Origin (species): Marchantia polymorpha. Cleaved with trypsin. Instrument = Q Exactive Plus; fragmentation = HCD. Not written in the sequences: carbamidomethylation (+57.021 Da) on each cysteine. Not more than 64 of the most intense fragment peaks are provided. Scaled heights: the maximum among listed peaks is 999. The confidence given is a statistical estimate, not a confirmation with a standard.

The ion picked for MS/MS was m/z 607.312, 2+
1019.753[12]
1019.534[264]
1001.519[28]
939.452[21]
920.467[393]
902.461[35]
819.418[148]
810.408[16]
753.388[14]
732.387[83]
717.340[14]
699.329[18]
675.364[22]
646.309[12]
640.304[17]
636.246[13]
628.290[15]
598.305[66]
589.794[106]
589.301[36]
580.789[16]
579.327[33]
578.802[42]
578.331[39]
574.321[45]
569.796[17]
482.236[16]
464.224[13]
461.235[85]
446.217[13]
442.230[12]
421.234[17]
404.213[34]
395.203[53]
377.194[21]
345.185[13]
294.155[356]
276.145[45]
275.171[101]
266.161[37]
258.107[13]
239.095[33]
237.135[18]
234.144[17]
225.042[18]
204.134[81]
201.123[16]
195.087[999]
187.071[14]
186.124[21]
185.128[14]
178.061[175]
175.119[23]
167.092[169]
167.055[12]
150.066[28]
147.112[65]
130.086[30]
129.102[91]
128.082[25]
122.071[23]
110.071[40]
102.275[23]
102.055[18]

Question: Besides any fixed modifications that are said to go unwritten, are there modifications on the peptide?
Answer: None to report.

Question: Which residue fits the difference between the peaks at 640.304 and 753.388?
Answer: It works out to 113.084, which fits leucine or isoleucine (L/I) (residue mass 113.084).

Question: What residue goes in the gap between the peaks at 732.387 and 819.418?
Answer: The separation is 87.031, consistent with serine (S) at residue mass 87.032.

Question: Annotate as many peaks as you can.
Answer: 147.11 is y1 +K, 204.13 is y2 +G, 275.17 is y3 +A, 404.21 is y4 +E, 461.24 is y5 +G, 574.32 is y6 +L, 675.36 is y7 +T, 732.39 is y8 +G, 819.42 is y9 +S, 920.47 is y10 +T, 1019.53 is y11 +V, 578.80 is y12 2+ +H, 195.09 is b2 +GH, 294.16 is b3 +V, 395.20 is b4 +T, 482.24 is b5 +S, 640.30 is b7 +GT, 753.39 is b8 +L, 377.19 is b8 2+, 810.41 is b9 +G, 939.45 is b10 +E, 129.10 is y1-H2O, 130.09 is y1-NH3, 186.12 is y2-H2O, 902.46 is y10-H2O, 1001.52 is y11-H2O, 569.80 is y12-H2O 2+, 276.15 is b3-H2O, 464.22 is b5-H2O, 167.09 is a2, 266.16 is a3, 598.31 is parent-H2O 2+, 187.07 is int GE, 201.12 is int VT, 237.14 is int HV, 258.11 is int GEA, 102.06 is immonium E, 110.07 is immonium H

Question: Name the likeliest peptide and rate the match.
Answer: GHVTSGTLGEAGK, confident, 99%

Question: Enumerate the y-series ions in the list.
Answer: y1, y2, y3, y4, y5, y6, y7, y8, y9, y10, y11 and y12.

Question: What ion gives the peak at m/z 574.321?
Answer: m/z 574.321 is y6: the last 6 residues (LGEAGK), charge 1+.

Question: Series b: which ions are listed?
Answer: b2, b3, b4, b5, b7, b8, b9 and b10.

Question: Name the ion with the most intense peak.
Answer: It is b2 at m/z 195.087: the first 2 residues (GH), charge 1+.